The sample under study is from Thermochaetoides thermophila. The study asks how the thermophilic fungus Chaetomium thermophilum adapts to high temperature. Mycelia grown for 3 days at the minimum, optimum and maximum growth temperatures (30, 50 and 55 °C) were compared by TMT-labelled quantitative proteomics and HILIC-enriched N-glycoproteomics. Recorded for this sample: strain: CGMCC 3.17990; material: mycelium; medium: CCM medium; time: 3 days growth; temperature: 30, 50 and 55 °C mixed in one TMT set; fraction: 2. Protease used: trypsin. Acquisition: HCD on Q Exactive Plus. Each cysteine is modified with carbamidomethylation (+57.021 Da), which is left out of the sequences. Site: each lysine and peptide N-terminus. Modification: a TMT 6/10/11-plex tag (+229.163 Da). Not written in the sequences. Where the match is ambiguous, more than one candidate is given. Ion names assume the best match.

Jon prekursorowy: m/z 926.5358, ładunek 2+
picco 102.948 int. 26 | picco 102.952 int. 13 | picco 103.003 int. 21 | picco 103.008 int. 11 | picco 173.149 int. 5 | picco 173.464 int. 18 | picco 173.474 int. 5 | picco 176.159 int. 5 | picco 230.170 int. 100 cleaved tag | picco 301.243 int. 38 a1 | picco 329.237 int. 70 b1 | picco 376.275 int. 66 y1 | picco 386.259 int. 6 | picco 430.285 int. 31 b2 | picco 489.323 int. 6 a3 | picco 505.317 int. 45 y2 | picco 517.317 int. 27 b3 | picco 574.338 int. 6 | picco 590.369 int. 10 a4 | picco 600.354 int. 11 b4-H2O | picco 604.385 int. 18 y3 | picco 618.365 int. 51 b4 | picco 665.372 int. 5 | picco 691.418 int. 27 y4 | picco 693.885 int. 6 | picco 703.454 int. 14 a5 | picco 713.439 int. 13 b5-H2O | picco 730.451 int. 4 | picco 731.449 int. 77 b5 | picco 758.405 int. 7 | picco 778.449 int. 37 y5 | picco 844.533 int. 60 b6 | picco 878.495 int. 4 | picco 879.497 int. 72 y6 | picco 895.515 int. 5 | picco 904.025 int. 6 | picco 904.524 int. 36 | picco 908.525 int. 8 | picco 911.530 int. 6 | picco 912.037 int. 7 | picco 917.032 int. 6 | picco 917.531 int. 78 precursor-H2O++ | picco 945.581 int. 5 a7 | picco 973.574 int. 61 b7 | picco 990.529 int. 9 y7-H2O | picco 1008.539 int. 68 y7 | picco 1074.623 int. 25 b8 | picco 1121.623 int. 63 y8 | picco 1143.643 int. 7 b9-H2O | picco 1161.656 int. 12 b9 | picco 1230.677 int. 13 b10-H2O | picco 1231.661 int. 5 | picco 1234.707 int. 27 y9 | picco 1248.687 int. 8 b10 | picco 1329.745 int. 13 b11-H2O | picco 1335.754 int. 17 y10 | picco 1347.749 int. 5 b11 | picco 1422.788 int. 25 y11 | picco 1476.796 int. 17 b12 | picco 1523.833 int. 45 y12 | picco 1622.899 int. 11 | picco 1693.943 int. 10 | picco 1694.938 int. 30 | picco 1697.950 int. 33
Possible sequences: {"VTSTLLETSSVEK": "99%"}
PTMs: only the fixed ones
Molecular formula: C75[13C]8H144N16[15N]2O28
Precursor mass error: -1.9 ppm
Explained intensity: 81%
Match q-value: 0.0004
Taxon: Chaetomium thermophilum
Order not fixed by the main ion series: none